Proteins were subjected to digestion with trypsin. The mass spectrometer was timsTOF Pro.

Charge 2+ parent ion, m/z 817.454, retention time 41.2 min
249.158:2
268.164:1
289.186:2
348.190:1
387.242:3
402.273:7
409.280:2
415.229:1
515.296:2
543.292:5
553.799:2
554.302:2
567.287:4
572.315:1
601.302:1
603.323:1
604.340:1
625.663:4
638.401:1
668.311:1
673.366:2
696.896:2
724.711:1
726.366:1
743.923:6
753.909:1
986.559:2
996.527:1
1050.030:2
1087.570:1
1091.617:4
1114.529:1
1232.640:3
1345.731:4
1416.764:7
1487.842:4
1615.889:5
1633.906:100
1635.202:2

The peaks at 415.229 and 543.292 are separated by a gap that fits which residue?
The match is glutamine (Q): gap 128.063, residue mass 128.059.

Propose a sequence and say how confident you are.
FPGLQGGPLEHVIAAK [firm, 99%]

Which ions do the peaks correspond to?
- 289.186: y3
- 402.273: y4
- 638.401: y6
- 1091.617: y11
- 743.923: y15^2+
- 415.229: b4
- 543.292: b5
- 996.527: b10
- 567.287: b11^2+
- 1232.640: b12
- 1345.731: b13
- 673.366: b13^2+
- 1416.764: b14
- 387.242: a4
- 515.296: a5
- 1633.906: prec
- 268.164: int. PGL